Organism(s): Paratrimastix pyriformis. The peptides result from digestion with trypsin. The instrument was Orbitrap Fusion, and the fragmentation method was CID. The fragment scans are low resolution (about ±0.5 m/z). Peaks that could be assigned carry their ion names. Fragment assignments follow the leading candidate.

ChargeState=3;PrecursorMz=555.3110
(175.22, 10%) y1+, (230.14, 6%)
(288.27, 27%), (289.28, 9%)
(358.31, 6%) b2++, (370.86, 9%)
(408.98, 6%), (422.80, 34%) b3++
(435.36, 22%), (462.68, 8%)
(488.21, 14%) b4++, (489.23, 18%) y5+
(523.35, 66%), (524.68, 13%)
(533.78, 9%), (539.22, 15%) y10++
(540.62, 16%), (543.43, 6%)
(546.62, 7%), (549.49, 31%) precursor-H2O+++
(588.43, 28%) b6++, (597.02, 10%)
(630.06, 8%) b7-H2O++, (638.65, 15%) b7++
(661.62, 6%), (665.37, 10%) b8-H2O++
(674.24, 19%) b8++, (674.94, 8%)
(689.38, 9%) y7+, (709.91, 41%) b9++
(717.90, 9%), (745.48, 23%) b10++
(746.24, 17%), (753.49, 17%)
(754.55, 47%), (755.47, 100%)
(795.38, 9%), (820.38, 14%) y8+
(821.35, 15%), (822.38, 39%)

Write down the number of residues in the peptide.
Length: 11 residues.

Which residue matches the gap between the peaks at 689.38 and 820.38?
Difference 131.00, in line with methionine (M) (residue mass 131.04).

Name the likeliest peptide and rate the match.
(+229.16)-K(+229.16)QEMAETAAAR
Confidence: 0.99
Close rivals: none

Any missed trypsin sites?
1 (after K1).